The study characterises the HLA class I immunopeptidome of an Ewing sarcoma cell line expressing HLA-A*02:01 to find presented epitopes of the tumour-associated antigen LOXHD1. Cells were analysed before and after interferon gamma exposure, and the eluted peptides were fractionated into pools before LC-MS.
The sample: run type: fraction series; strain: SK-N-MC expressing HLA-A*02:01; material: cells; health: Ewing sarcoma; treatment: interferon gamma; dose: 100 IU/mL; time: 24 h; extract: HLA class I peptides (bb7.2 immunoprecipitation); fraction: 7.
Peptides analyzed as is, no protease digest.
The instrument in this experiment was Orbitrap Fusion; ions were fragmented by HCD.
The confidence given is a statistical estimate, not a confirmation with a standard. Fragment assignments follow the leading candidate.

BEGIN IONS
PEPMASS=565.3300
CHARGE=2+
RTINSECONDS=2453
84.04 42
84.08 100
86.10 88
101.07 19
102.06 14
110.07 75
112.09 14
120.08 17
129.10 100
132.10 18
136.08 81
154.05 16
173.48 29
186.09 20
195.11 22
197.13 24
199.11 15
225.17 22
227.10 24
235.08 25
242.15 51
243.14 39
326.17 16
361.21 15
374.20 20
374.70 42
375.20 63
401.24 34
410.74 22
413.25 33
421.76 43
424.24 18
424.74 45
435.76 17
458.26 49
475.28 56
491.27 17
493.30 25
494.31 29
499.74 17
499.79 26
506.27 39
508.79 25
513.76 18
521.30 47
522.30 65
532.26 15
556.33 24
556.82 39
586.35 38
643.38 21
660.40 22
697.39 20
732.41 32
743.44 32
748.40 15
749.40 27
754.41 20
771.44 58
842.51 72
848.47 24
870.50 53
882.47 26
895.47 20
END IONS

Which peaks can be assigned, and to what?
| m/z | ion |
|---|---|
| 132.10 | y1 +L |
| 401.24 | b3 +RLM |
| 458.26 | b4 +G |
| 586.35 | b5 +K |
| 643.38 | b6 +G |
| 771.44 | b7 +Q |
| 870.50 | b8 +V |
| 435.76 | b8++ |
| 499.79 | b9++ +Q |
| 242.15 | y2-H2O |
| 243.14 | y2-NH3 |
| 754.41 | b7-NH3 |
| 491.27 | b9-NH3++ |
| 743.44 | a7 |
| 842.51 | a8 |
| 556.33 | precursor-H2O++ |
| 556.82 | precursor-NH3++ |
| 84.04 | imm(Q-NH3) |
| 84.08 | imm(K-NH3) |
| 86.10 | imm(L/I) |
| 101.07 | imm(Q) |
| 112.09 | imm(R-NH3) |

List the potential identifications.
RLMGKGQVQL [99%]

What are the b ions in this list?
b3, b4, b5, b6, b7, b8 and b9.

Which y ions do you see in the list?
y1.

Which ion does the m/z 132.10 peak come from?
m/z 132.10 corresponds to y1, i.e. the last residue (L), charge 1+.

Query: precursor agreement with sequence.
+1.5 ppm, based on a calculated m/z of 565.3292.